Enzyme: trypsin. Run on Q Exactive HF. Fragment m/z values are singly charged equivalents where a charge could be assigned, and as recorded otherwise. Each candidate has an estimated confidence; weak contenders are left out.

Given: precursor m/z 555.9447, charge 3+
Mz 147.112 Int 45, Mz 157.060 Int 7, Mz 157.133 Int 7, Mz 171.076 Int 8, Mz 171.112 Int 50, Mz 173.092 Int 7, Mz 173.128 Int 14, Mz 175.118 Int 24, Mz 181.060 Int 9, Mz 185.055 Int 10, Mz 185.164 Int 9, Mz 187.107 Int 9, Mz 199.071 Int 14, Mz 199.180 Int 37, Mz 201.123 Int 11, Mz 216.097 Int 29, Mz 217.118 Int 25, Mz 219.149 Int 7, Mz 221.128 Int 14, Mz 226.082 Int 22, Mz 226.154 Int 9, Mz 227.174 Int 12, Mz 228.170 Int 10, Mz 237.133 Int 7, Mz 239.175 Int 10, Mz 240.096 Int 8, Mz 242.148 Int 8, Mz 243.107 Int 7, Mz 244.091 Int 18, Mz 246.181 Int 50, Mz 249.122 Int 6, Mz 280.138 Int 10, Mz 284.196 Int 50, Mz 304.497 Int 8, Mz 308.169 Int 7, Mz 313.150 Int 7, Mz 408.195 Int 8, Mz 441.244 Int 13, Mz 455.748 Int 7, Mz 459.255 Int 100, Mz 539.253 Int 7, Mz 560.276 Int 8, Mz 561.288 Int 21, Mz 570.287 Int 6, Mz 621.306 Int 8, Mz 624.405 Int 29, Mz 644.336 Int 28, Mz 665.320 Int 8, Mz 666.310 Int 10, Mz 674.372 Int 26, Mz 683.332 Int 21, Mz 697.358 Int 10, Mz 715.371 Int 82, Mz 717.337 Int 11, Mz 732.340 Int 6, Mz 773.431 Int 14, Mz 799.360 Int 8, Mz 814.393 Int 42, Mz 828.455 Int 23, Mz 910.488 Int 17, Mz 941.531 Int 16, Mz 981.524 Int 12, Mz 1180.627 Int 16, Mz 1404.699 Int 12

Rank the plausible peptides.
NEQNGAAAHVIAEDVK [very high]

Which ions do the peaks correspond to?
147.112: y1 | 216.097: a2 | 226.082: b2-H2O | 228.170: y2-H2O | 243.107: int(NGA) | 244.091: b2 | 246.181: y2 | 280.138: int(AAH) | 284.196: int(VIA) | 308.169: int(AHV) | 455.748: y8^2+ | 561.288: y5 | 674.372: y6 | 773.431: y7 | 910.488: y8 | 981.524: y9 | 1180.627: y12 | 1404.699: y14-H2O